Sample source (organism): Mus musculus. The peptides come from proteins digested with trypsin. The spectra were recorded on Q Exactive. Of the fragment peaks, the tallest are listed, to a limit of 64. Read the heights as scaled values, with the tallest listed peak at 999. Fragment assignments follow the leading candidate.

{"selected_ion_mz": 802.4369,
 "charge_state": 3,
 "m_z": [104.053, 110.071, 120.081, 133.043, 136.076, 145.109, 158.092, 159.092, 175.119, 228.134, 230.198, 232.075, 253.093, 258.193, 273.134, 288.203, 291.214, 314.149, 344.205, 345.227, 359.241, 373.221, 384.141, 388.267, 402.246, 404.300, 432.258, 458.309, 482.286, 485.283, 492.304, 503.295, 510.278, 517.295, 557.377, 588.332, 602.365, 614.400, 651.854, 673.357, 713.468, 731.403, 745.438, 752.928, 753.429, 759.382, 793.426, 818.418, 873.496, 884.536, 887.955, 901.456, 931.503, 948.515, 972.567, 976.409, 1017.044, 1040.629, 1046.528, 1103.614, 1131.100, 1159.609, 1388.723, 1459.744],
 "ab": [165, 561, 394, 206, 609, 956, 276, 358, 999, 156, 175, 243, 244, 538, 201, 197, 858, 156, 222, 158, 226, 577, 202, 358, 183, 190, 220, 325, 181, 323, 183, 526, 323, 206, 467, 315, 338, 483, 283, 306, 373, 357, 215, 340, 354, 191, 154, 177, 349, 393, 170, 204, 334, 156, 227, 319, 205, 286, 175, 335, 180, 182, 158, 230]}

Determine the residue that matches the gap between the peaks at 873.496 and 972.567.
The step is 99.071; valine (V) has residue mass 99.068 and matches it.

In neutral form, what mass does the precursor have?
The m/z less the proton mass (1.00728), all multiplied by 3, is 2404.289 Da.

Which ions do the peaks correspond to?
- y1 +R, 175.119
- y2 +L, 288.203
- y6, 745.438
- y7 +Q, 873.496
- y8 +V, 972.567
- y9 +M, 1103.614
- y11++ +K(itraq4)E, 752.928
- y14++ +YLD, 948.515
- y15++ +H, 1017.044
- b1 +(itraq4)-I, 258.193
- b2 +D, 373.221
- b3 +H, 510.278
- b6 +YLD, 901.456
- b8++ +K(itraq4)E, 651.854
- b12++, 887.955
- y1-NH3, 158.092
- a1, 230.198
- a2, 345.227
- a3, 482.286
- Imm-M, 104.053
- Imm-H, 110.071
- Imm-Y, 136.076
- whole tag, 145.109
- y11++ isotope, 753.429

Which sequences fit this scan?
  (itraq4)-IDHYLDK(itraq4)EMVQNLMVLR [0.99]

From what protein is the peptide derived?
Glucose-6-phosphate 1-dehydrogenase 2 (G6pd2, P97324), residues 199 to 215.

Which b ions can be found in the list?
b1, b2, b3, b6, b8 and b12.

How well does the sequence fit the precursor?
Error +1.6 ppm vs. calculated m/z 802.4356.

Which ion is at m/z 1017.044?
m/z 1017.044: y15++, the last 15 residues (HYLDKEMVQNLMVLR), charge 2+.